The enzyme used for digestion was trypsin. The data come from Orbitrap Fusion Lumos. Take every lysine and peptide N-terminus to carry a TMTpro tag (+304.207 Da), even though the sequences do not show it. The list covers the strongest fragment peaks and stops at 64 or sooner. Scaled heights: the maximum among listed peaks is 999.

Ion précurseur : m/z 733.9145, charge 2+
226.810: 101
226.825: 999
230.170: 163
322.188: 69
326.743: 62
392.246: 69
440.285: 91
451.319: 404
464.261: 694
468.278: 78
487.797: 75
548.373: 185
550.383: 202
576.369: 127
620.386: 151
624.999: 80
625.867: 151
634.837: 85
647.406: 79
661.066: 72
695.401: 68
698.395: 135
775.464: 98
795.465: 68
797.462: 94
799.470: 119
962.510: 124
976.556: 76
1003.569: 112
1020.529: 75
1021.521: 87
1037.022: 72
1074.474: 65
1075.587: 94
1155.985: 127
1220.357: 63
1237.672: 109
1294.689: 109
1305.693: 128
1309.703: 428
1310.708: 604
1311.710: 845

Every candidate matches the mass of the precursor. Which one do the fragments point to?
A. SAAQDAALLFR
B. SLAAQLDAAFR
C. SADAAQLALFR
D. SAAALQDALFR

Answer B: SLAAQLDAAFR. Tally of matched b and y ions: 3 for A, 9 for B, 3 for C and 3 for D.

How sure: 0.99
Interpreted peaks:
y2+: 322.188
b1+: 392.246
y4+: 464.261
a3+: 548.373
b3+: 576.369
b4+: 647.406
b5+: 775.464
y9+: 962.510
b7+: 1003.569
y10+: 1075.587